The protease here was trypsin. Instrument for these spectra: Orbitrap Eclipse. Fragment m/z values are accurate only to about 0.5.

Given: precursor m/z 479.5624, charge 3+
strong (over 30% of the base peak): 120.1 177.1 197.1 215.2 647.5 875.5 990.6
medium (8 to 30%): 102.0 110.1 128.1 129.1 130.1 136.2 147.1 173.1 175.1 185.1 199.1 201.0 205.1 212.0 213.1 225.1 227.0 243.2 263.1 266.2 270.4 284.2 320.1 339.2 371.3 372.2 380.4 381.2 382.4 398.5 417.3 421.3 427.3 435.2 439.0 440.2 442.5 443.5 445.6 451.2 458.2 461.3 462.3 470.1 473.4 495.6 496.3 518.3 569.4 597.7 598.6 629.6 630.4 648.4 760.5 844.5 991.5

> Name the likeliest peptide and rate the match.
ELGFDDIEFSHK
Chance of being right: 99%

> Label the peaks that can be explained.
F immonium 120.1, y8 990.6, y5 647.5, y7 875.5, a2 215.2, H immonium 110.1, y6 760.5, y4 518.3, y3 371.3, y2 284.2, y8 isotope 991.5, b2 243.2, y5 isotope 648.4, y9(2+) 569.4, b6(2+) 339.2

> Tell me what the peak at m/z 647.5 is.
m/z 647.5 is labelled y5, which refers to the last 5 residues (EFSHK), charge 1+.

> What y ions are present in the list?
y2, y3, y4, y5, y6, y7, y8 and y9.

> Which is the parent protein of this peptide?
Uncharacterized protein (TGME49_220900, S8GTQ4), residues 679 to 690.

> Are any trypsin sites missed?
None.